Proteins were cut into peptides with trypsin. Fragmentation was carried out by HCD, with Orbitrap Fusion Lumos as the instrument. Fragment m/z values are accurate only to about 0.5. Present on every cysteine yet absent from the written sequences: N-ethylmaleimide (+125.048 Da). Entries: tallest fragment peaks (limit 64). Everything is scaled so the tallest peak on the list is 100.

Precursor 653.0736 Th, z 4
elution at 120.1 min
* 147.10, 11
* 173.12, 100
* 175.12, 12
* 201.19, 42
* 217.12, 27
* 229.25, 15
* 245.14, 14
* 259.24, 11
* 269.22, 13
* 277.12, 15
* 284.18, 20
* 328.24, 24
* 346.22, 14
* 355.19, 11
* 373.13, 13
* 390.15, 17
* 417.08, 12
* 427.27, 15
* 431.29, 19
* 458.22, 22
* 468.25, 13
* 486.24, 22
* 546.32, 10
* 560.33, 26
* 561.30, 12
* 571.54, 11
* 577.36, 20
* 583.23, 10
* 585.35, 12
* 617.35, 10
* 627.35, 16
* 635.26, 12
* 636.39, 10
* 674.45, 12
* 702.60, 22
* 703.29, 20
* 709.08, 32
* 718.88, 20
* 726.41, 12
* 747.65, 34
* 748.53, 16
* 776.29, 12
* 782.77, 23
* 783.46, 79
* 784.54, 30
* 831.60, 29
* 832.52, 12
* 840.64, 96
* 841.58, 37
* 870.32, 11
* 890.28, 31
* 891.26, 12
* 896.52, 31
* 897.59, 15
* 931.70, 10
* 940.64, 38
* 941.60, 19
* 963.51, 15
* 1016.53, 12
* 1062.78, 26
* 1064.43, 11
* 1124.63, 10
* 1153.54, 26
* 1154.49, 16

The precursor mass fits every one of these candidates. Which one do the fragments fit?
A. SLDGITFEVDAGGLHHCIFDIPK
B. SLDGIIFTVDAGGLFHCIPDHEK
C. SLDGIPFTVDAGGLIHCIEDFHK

Select C (SLDGIPFTVDAGGLIHCIEDFHK).

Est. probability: 0.99
Interpreted peaks: a2 (173.12); y14(2+) (840.64); b2 (201.19); y16(2+) (940.64); y12(2+) (747.65); y18(3+) (709.08); y15(2+) (890.28); b8 or y14-18(2+) (831.60); y18(2+) (1062.78); y8 (1153.54); y13(2+) (782.77); b5 (486.24); y11(2+) (718.88); y8(2+) (577.36); y2 (284.18); y3 (431.29); y8 isotope (1154.49); b4 (373.13); b5-18 (468.25); y7 (1016.53); y1 (147.10); b4-18 (355.19); y4 (546.32)